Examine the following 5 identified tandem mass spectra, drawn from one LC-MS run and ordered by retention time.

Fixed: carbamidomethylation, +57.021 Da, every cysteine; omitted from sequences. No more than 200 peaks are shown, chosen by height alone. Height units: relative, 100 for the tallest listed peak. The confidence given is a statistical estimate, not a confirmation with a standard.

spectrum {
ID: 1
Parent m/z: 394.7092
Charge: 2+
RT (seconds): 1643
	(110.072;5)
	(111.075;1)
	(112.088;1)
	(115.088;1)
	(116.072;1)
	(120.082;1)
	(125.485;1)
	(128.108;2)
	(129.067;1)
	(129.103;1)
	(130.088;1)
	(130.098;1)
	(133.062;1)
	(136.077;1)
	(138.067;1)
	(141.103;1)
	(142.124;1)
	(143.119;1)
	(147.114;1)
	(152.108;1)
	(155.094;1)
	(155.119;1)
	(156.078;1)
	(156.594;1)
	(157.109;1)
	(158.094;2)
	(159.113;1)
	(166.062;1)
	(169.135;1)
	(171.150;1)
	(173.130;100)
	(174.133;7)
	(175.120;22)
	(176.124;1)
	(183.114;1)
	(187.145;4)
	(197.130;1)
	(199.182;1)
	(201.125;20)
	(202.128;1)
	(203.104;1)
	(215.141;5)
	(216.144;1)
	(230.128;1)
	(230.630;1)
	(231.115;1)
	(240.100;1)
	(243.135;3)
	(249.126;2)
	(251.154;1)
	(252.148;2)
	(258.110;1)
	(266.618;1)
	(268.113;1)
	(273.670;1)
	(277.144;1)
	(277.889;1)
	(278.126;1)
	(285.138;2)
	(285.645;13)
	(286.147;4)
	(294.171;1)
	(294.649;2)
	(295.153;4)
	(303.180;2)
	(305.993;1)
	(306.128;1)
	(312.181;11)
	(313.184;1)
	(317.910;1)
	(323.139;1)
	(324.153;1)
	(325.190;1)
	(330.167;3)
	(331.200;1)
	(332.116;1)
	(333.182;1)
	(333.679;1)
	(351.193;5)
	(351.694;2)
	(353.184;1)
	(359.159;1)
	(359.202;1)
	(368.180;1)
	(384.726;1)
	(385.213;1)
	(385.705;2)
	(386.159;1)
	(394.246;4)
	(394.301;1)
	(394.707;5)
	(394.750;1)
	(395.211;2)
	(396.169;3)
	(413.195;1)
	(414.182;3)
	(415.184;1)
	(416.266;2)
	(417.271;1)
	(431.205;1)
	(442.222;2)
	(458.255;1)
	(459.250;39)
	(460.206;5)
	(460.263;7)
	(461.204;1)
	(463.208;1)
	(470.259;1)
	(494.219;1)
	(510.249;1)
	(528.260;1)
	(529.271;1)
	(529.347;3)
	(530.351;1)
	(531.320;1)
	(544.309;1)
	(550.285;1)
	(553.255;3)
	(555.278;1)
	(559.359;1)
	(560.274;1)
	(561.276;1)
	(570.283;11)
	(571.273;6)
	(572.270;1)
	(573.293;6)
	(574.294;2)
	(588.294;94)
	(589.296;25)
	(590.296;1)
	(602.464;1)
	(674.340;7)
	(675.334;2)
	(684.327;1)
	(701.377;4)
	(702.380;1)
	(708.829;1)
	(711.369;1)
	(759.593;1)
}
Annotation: 175.120 y1 +R, 312.181 y2 +H, 459.250 y3 +F, 588.294 y4 +E, 294.649 y4^2, 701.377 y5 +L, 351.193 y5^2, 201.125 b2 +SL, 330.167 b3 +E, 157.109 y1-H2O, 158.094 y1-NH3, 294.171 y2-H2O, 295.153 y2-NH3, 442.222 y3-NH3, 570.283 y4-H2O, 285.645 y4-H2O^2, 183.114 b2-H2O, 173.130 a2, 385.705 prec-H2O^2, 394.707 prec^2, 215.141 int LE-CO, 243.135 int LE, 285.138 int FH, 396.169 int EFH-H2O, 414.182 int EFH, 110.072 immonium H, 112.088 immonium R-NH3, 120.082 immonium F, 111.075 immonium H isotope, 174.133 a2 isotope, 176.124 y1 isotope, 202.128 b2 isotope, 216.144 int LE-CO isotope, 286.147 y4-H2O^2 isotope, 313.184 y2 isotope, 351.694 y5^2 isotope, 395.211 prec^2 isotope, 415.184 int EFH isotope, 589.296 y4 isotope, 590.296 y4 2nd isotope, 702.380 y5 isotope
Matches:
* SLEFHR: very strong, 98%
PTMs: none
Share of listed intensity explained: 80%
Order not fixed by the main ion series: none

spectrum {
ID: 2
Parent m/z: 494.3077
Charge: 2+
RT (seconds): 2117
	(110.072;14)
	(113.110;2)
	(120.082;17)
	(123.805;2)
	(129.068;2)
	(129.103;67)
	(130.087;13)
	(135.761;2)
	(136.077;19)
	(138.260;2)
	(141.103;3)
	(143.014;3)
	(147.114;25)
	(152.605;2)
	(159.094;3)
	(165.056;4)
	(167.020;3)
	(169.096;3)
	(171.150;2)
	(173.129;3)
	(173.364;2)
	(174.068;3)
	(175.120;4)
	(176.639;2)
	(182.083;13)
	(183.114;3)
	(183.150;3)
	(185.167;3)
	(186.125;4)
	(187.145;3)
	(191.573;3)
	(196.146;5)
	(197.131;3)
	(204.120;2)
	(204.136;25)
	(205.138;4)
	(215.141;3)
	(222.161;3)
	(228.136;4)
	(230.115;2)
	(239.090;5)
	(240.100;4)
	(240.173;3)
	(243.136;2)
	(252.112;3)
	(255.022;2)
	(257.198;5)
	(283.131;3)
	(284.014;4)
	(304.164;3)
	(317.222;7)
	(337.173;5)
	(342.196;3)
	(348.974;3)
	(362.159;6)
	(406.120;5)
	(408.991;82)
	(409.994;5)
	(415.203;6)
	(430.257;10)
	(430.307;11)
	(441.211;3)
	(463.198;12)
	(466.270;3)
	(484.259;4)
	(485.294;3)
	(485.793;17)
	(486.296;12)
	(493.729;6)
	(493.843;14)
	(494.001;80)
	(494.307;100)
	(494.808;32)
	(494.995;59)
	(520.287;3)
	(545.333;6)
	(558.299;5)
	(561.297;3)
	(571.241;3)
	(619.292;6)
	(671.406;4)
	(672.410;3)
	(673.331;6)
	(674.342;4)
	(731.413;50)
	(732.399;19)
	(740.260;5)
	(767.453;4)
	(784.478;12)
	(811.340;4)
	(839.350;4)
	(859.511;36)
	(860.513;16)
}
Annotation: 147.114 y1 +K, 204.136 y2 +G, 317.222 y3 +L, 430.307 y4 +I, 545.333 y5 +D, 731.413 y6 +W, 859.511 y7 +K, 430.257 y7^2, 257.198 b2 +KK, 558.299 b4 +WD, 784.478 b6 +IL, 129.103 y1-H2O, 130.087 y1-NH3, 186.125 y2-H2O, 240.173 b2-NH3, 767.453 b6-NH3, 485.294 prec-H2O^2, 485.793 prec-NH3^2, 494.307 prec^2, 415.203 int WDI, 159.094 immonium W, 205.138 y2 isotope, 486.296 prec-NH3^2 isotope, 494.808 prec^2 isotope, 860.513 y7 isotope
Matches:
* KKWDILGK: very strong, 99%
PTMs: none
Share of listed intensity explained: 47%
Order not fixed by the main ion series: none

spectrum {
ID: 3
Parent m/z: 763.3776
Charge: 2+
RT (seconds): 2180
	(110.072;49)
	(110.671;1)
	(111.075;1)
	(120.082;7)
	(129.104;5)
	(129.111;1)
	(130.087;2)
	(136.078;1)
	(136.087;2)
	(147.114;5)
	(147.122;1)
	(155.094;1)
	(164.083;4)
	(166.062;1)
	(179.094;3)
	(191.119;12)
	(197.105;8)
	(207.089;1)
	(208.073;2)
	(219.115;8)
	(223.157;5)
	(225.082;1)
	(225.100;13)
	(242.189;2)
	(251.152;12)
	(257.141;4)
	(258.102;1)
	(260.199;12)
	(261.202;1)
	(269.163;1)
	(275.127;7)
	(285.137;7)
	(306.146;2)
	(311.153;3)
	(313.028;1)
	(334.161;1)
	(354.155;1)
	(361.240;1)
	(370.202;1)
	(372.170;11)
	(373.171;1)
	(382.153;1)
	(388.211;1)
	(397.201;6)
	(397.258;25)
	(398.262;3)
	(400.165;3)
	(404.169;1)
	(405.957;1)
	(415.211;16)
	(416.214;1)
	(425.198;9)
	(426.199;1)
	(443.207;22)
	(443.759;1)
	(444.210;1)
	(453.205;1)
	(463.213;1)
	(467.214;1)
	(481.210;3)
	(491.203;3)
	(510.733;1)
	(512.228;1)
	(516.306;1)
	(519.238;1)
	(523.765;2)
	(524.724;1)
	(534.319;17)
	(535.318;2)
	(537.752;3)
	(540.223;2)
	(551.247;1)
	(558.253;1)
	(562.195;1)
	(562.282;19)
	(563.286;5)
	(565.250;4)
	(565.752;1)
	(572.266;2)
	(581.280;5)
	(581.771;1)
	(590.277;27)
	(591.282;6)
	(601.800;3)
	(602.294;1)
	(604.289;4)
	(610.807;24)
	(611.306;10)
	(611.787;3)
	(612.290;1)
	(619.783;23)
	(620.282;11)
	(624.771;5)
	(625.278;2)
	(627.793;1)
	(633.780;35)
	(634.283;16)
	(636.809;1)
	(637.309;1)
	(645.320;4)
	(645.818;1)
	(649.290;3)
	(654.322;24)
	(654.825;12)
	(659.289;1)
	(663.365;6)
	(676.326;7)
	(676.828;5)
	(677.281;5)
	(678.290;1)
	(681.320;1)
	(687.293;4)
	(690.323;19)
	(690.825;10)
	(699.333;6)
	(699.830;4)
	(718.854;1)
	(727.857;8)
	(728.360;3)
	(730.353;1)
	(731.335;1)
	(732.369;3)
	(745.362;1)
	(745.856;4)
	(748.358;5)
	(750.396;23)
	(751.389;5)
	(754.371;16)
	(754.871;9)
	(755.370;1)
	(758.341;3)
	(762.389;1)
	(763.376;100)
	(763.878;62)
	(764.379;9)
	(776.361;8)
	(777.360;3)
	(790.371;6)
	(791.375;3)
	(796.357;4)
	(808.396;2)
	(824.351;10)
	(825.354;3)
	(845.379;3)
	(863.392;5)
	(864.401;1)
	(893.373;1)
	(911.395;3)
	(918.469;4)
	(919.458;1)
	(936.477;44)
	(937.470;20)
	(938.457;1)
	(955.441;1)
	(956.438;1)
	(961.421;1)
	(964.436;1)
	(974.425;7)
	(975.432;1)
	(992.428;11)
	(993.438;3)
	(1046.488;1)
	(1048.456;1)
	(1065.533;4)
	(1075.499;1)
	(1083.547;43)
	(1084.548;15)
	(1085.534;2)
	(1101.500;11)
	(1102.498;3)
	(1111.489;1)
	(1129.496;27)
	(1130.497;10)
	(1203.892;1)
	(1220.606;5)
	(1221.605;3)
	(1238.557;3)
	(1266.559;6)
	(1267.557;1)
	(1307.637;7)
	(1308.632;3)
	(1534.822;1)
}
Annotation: 147.114 y1 +K, 260.199 y2 +L, 397.258 y3 +H, 534.319 y4 +H, 663.365 y5 +E, 750.396 y6 +S, 936.477 y7 +W, 1083.547 y8 +F, 1220.606 y9 +H, 610.807 y9^2, 1307.637 y10 +S, 654.322 y10^2, 727.857 y11^2 +F, 219.115 b2 +AF, 306.146 b3 +S, 443.207 b4 +H, 590.277 b5 +F, 776.361 b6 +W, 863.392 b7 +S, 992.428 b8 +E, 1129.496 b9 +H, 565.250 b9^2, 1266.559 b10 +H, 633.780 b10^2, 690.323 b11^2 +L, 129.104 y1-H2O, 130.087 y1-NH3, 242.189 y2-H2O, 516.306 y4-H2O, 918.469 y7-H2O, 919.458 y7-NH3, 1065.533 y8-H2O, 601.800 y9-H2O^2, 602.294 y9-NH3^2, 645.320 y10-H2O^2, 718.854 y11-H2O^2, 425.198 b4-H2O, 572.266 b5-H2O, 758.341 b6-H2O, 845.379 b7-H2O, 974.425 b8-H2O, 1111.489 b9-H2O, 624.771 b10-H2O^2, 681.320 b11-H2O^2, 191.119 a2, 415.211 a4, 562.282 a5, 748.358 a6, 964.436 a8, 1101.500 a9, 1238.557 a10, 754.371 prec-H2O^2, 763.376 prec^2, 197.105 int SH-CO, 207.089 int SH-H2O, 223.157 int HL-CO, 225.100 int SH, 251.152 int HL, 257.141 int HF-CO, 275.127 int HH, 285.137 int HF, 372.170 int FSH, 388.211 int HHL, 404.169 int EHH, 491.203 int SEHH, 519.238 int FSHF, 540.223 int WSEH, 558.253 int SHFW, 110.072 immonium H, 120.082 immonium F, 111.075 immonium H isotope, 261.202 y2 isotope, 373.171 int FSH isotope, 398.262 y3 isotope, 416.214 a4 isotope, 426.199 b4-H2O isotope, 444.210 b4 isotope, 535.318 y4 isotope, 563.286 a5 isotope, 565.752 b9^2 isotope, 591.282 b5 isotope, 611.306 y9^2 isotope, 625.278 b10-H2O^2 isotope, 634.283 b10^2 isotope, 645.818 y10-H2O^2 isotope, 654.825 y10^2 isotope, 690.825 b11^2 isotope, 728.360 y11^2 isotope, 754.871 prec-H2O^2 isotope, 755.370 prec-H2O^2 2nd isotope, 763.878 prec^2 isotope, 764.379 prec^2 2nd isotope, 777.360 b6 isotope, 864.401 b7 isotope, 975.432 b8-H2O isotope, 993.438 b8 isotope, 1084.548 y8 isotope, 1102.498 a9 isotope, 1130.497 b9 isotope, 1221.605 y9 isotope, 1267.557 b10 isotope, 1308.632 y10 isotope
Matches:
* AFSHFWSEHHLK: very strong, 99%
PTMs: none
Share of listed intensity explained: 82%
Order not fixed by the main ion series: none

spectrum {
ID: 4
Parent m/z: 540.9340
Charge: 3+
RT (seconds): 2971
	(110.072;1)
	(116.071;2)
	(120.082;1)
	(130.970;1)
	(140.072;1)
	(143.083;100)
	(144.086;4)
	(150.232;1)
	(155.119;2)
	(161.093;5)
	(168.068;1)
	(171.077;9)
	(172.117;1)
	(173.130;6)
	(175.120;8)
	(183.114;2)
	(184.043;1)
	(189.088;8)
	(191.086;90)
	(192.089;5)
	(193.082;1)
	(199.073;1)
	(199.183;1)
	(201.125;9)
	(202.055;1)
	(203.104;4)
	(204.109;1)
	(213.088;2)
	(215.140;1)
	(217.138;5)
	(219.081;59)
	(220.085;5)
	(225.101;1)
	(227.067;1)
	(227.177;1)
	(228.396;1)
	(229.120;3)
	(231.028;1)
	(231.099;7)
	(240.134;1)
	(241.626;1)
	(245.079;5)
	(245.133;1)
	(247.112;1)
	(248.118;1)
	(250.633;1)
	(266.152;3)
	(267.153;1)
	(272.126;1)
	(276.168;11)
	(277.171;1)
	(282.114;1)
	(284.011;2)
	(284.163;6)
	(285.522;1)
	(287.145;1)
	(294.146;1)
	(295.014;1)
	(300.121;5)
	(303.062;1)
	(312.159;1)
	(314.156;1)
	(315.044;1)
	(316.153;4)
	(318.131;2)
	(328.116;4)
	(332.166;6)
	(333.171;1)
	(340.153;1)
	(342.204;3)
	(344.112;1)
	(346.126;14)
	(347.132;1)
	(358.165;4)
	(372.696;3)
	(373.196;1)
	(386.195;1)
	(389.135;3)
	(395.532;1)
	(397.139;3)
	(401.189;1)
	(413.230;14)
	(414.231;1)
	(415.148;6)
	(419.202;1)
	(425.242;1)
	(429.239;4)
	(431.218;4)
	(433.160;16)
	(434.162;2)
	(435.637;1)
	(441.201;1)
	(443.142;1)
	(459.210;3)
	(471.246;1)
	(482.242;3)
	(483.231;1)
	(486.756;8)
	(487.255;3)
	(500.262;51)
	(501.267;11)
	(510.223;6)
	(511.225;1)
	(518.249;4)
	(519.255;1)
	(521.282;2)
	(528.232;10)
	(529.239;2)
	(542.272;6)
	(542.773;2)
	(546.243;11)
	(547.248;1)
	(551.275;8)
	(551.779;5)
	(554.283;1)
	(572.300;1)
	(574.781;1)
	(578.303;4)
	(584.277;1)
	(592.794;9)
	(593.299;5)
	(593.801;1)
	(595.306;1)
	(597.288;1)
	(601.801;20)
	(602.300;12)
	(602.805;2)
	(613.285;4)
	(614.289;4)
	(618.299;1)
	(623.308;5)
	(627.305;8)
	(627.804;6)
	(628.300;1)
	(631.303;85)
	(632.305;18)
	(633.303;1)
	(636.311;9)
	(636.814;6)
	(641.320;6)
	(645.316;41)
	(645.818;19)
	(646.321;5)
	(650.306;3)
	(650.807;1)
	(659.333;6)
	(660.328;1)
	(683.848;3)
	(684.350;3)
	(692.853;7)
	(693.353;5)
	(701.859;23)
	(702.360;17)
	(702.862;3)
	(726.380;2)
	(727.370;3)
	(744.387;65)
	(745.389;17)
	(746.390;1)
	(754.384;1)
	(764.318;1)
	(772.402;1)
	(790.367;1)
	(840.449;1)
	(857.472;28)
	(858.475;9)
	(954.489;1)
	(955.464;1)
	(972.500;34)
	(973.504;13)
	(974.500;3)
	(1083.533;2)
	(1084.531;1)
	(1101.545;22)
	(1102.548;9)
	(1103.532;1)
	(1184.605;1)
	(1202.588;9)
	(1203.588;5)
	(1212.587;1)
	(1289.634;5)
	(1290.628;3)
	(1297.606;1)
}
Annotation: 175.120 y1 +R, 276.168 y2 +T, 413.230 y3 +H, 500.262 y4 +S, 250.633 y4^2, 631.303 y5 +M, 316.153 y5^2, 744.387 y6 +L, 372.696 y6^2, 857.472 y7 +L, 429.239 y7^2, 972.500 y8 +D, 486.756 y8^2, 1101.545 y9 +E, 551.275 y9^2, 1202.588 y10 +T, 601.801 y10^2, 1289.634 y11 +S, 645.316 y11^2, 701.859 y12^2 +L, 219.081 b2 +SM, 332.166 b3 +L, 419.202 b4 +S, 764.318 b7 +TED, 483.231 y4-NH3, 241.626 y4-H2O^2, 726.380 y6-H2O, 840.449 y7-NH3, 954.489 y8-H2O, 1083.533 y9-H2O, 592.794 y10-H2O^2, 636.311 y11-H2O^2, 692.853 y12-H2O^2, 314.156 b3-H2O, 401.189 b4-H2O, 191.086 a2, 161.093 int ST-CO, 171.077 int ST-H2O, 173.130 int LS-CO, 183.114 int LS-H2O, 189.088 int ST, 199.183 int LL-CO, 201.125 int LS, 203.104 int TE-CO, 213.088 int TE-H2O, 217.138 int ML-CO, 225.101 int SH, 227.067 int ED-H2O, 227.177 int LL, 229.120 int DL, 231.099 int TE, 245.079 int ED, 245.133 int ML, 300.121 int STE-H2O, 318.131 int STE, 328.116 int TED-H2O, 340.153 int EDL-H2O, 342.204 int DLL, 346.126 int TED, 358.165 int EDL, 431.218 int LSTE, 433.160 int STED, 459.210 int TEDL, 471.246 int EDLL, 110.072 immonium H, 192.089 a2 isotope, 204.109 int TE-CO isotope, 220.085 b2 isotope, 277.171 y2 isotope, 333.171 b3 isotope, 347.132 int TED isotope, 373.196 y6^2 isotope, 414.231 y3 isotope, 434.162 int STED isotope, 487.255 y8^2 isotope, 501.267 y4 isotope, 551.779 y9^2 isotope, 593.299 y10-H2O^2 isotope, 593.801 y10-H2O^2 2nd isotope, 602.300 y10^2 isotope, 602.805 y10^2 2nd isotope, 632.305 y5 isotope, 633.303 y5 2nd isotope, 636.814 y11-H2O^2 isotope, 645.818 y11^2 isotope, 646.321 y11^2 2nd isotope, 693.353 y12-H2O^2 isotope, 702.360 y12^2 isotope, 702.862 y12^2 2nd isotope, 745.389 y6 isotope, 746.390 y6 2nd isotope, 858.475 y7 isotope, 973.504 y8 isotope, 974.500 y8 2nd isotope, 1084.531 y9-H2O isotope, 1102.548 y9 isotope, 1203.588 y10 isotope, 1290.628 y11 isotope
Matches:
* SMLSTEDLLMSHTR: very strong, 99%
PTMs: none
Share of listed intensity explained: 78%
Order not fixed by the main ion series: S1-M2

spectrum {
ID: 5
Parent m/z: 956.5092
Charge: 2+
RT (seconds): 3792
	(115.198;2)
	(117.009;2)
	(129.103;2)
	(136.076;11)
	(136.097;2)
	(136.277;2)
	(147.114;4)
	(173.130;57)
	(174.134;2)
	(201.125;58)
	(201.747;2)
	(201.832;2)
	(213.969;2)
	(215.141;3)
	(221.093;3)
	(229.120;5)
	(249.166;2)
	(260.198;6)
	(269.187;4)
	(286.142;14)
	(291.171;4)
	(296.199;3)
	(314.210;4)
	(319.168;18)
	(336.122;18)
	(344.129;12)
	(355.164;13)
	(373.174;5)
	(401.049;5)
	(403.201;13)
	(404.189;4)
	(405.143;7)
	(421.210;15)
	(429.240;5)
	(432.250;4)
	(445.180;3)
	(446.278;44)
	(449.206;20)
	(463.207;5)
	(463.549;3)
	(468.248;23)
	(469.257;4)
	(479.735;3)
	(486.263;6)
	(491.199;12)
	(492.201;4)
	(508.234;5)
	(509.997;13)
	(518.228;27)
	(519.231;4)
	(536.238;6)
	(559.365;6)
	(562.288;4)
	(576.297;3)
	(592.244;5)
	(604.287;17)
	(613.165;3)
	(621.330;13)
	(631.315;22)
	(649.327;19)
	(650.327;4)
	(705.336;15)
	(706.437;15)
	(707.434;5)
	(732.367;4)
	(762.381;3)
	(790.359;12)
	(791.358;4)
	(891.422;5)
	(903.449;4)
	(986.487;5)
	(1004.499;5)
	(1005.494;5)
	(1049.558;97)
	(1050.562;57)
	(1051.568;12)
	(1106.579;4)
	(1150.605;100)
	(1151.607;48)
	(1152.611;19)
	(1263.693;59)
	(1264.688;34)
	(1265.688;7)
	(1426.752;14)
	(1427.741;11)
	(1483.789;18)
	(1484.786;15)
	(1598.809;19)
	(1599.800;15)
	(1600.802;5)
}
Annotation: 147.114 y1 +K, 260.198 y2 +L, 446.278 y3 +W, 559.365 y4 +I, 706.437 y5 +F, 1049.558 y8 +PMD, 1150.605 y9 +T, 1263.693 y10 +I, 1426.752 y11 +Y, 1483.789 y12 +G, 1598.809 y13 +D, 201.125 b2 +SI, 314.210 b3 +I, 429.240 b4 +D, 486.263 b5 +G, 649.327 b6 +Y, 129.103 y1-H2O, 296.199 b3-H2O, 468.248 b5-H2O, 631.315 b6-H2O, 173.130 a2, 621.330 a6, 215.141 int IT, 221.093 int GY, 229.120 int ID, 286.142 int IDG, 336.122 int DGY, 344.129 int PMD, 445.180 int TPMD, 449.206 int IDGY, 491.199 int PMDF, 604.287 int PMDFI, 136.076 immonium Y, 174.134 a2 isotope, 492.201 int PMDF isotope, 650.327 b6 isotope, 1050.562 y8 isotope, 1051.568 y8 2nd isotope, 1151.607 y9 isotope, 1152.611 y9 2nd isotope, 1264.688 y10 isotope, 1265.688 y10 2nd isotope, 1484.786 y12 isotope, 1599.800 y13 isotope, 1600.802 y13 2nd isotope
Matches:
* SIIDGYITPMDFIWLK: very strong, 99%
PTMs: none
Share of listed intensity explained: 77%
Order not fixed by the main ion series: S1-I2, P9-D11

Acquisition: Source species: Homo sapiens. Peptides were produced with trypsin as the protease. Fragmentation method: HCD.